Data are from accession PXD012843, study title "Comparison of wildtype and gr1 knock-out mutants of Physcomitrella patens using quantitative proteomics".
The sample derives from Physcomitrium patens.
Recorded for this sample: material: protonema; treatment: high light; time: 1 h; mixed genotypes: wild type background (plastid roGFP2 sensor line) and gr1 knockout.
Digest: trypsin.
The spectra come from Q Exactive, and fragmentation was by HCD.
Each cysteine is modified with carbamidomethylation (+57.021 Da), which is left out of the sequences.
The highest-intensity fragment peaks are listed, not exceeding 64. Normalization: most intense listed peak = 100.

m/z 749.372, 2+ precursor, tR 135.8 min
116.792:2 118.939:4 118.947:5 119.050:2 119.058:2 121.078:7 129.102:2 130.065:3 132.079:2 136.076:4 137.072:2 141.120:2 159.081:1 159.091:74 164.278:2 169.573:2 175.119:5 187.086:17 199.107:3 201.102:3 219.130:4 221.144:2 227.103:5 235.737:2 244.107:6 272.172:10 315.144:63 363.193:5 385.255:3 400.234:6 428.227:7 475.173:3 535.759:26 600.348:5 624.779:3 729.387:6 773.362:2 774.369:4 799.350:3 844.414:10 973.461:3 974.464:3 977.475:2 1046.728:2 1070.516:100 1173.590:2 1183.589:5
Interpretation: AGWLPEDESQLPR
Confidence: 99%
Close rivals: none in contention
Modifications: none | Theoretical neutral mass: 1496.7260 Da | Explained intensity: 78% | Cleavages seen: 9 of 12 | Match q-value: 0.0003 | Taxon: Physcomitrium patens | Observed mass: 1496.729 Da | Residues whose order the peaks leave open: A1-W3, S9-Q10
Peak labels: 175.119 (y1) | 272.172 (y2) | 385.255 (y3) | 600.348 (y5) | 729.387 (y6) | 844.414 (y7) | 973.461 (y8) | 1070.516 (y9) | 535.759 (y9++) | 1183.589 (y10) | 315.144 (b3) | 428.227 (b4) | 400.234 (a4) | 199.107 (internal-PE-CO) | 227.103 (internal-PE) | 244.107 (internal-GW) | 159.091 (imm W) | 974.464 (y8 isotope)